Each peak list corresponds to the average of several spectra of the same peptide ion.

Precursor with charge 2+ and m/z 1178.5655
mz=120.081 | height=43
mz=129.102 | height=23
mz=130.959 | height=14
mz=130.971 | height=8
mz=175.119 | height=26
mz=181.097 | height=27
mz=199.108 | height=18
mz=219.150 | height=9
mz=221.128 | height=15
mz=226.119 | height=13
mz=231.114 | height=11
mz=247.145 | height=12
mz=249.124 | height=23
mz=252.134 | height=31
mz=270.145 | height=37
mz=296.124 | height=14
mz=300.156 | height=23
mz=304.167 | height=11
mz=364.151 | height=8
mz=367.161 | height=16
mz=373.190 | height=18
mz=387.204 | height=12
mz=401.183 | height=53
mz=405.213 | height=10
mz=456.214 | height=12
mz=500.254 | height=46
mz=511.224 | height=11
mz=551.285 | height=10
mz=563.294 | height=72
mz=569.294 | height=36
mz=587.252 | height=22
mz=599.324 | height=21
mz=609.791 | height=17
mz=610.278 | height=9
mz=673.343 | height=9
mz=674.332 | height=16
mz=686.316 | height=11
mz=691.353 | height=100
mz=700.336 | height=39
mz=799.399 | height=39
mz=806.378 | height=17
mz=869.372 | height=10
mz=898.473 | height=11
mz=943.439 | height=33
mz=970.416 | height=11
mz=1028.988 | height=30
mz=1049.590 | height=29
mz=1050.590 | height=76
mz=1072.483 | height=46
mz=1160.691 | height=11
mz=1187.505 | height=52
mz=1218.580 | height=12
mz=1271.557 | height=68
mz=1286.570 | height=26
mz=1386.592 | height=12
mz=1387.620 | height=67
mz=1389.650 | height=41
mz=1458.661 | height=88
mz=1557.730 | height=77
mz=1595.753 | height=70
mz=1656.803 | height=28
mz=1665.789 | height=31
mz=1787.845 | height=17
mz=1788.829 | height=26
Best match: LADPTAMVVATVDEHDQPYQR
Probability: 0.99
Molecular formula: C101H158N28O35S
Share of listed intensity explained: 64%
Backbone bonds with an ion: 14 of 20
Order not fixed by the main ion series: L1-D3, P4-A6, P18-Q20
Explained peaks:
y1: 175.12
y4: 563.29
y5: 691.35
y6: 806.38
y7: 943.44
y8: 1072.48
y9: 1187.51
y10: 1286.57
y11: 1387.62
y12: 1458.66
y13: 1557.73
y14: 1656.80
y15: 1787.85
y18^2+: 1028.99
b3: 300.16
b6: 569.29
b7: 700.34
b8: 799.40
b9: 898.47
b16: 1665.79
y5-NH3: 674.33
b6-H2O: 551.29
int. PT-H2O: 181.10
int. PT: 199.11
int. QP: 226.12
int. MV: 231.11
int. PTA-H2O: 252.13
int. PTA: 270.15
int. PTAM: 401.18
int. PTAMV: 500.25
int. PTAMVV: 599.32
y15 iso1: 1788.83

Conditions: The sample was prepared from Escherichia coli. These are HCD spectra.